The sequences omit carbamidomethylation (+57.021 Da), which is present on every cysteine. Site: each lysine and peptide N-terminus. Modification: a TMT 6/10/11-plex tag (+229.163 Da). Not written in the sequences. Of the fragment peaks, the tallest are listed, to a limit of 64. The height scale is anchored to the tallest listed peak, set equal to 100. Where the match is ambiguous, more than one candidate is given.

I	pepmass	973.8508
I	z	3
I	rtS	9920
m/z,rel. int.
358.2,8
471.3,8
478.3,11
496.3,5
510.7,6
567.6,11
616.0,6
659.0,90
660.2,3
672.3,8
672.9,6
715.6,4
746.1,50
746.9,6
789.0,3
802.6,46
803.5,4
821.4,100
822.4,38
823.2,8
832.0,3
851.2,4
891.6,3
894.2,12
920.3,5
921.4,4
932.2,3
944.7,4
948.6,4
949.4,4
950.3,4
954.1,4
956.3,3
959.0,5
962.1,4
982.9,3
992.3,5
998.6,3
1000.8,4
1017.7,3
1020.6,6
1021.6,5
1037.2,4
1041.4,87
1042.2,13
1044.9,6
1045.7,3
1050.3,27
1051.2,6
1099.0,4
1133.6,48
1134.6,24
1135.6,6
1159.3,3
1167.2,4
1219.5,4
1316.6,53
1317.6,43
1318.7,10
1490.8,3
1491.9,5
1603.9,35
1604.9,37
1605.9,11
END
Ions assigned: 478.3 is a2+, 567.6 is b7++, 659.0 is y11++, 715.6 is y12++, 746.1 is b10++, 789.0 is y13++, 802.6 is b11++, 821.4 is y6+, 822.4 is y6+ iso1, 851.2 is b12++, 894.2 is y15++, 920.3 is y7+, 1000.8 is b15++, 1020.6 is b6+, 1041.4 is b16-H2O++, 1050.3 is b16++, 1133.6 is b7+, 1134.6 is b7+ iso1, 1219.5 is y10+, 1316.6 is y11+, 1317.6 is y11+ iso1, 1490.8 is b10+, 1603.9 is b11+, 1604.9 is b11+ iso1
Proposed sequence: FELCQLLPLFLPPTTVPPECYR
P(correct): 0.90
Other candidates: none
Modifications: only the fixed ones; Elemental formula: C134[13C]4H212N29[15N]O35S2; Cleavages seen: 8 of 21; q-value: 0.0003; Taxon: Homo sapiens; Observed mass: 2918.531 Da

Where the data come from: organism=Homo sapiens. The sample: fraction: 17. Digested with trypsin. Recorded with CID fragmentation (instrument: Orbitrap Fusion Lumos). MS2 resolution: low (0.5 m/z tolerance).